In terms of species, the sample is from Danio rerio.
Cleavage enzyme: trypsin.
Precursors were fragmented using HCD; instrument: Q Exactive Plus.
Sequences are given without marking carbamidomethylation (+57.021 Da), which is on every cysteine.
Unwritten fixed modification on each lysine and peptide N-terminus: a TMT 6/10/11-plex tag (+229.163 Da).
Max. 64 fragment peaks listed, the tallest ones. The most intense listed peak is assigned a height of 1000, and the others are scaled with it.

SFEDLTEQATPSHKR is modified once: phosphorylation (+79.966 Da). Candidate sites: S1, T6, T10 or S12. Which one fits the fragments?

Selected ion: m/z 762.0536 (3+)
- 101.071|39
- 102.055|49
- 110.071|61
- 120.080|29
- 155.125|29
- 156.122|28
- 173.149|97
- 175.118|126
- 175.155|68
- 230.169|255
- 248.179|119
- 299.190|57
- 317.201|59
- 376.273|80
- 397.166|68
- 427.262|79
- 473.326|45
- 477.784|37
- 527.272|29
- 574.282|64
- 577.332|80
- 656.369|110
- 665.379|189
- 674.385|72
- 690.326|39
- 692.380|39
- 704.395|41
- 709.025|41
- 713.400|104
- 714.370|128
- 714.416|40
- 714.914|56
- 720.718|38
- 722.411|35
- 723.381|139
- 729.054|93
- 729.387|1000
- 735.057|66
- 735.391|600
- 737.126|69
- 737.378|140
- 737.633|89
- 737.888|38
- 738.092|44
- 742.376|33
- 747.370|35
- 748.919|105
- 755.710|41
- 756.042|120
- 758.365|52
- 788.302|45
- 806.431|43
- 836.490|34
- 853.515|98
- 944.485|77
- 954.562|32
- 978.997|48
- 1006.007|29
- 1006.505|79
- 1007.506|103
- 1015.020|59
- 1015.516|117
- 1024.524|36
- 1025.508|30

The site of modification is S1; the peptide is S[Phospho]FEDLTEQATPSHKR. For b1 at 397.166, y11++ at 748.919 and y14++ at 944.485, S1 gives a match and placement on T6 gives none. The evidence from y8++ at 577.332, y11++ at 748.919 and y14++ at 944.485 fits S1 and not T10. The modification must be on S1, not on S12, to fit y8++ at 577.332, y11++ at 748.919 and y5 at 853.515.

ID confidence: 99%
What each peak is: 101.07: immonium Q | 102.06: immonium E | 110.07: immonium H | 120.08: immonium F | 175.12: y1 | 230.17: tag ion | 397.17: b1 | 427.26: y5++ | 477.78: y6++ | 577.33: y8++ | 690.33: b4-H3PO4 | 692.38: y10++ | 729.39: prec-H3PO4+++ | 748.92: y11++ | 756.04: prec-H2O+++ | 788.30: b4 | 806.43: y12++ | 836.49: y5-NH3 | 853.52: y5 | 944.49: y14++ | 954.56: y6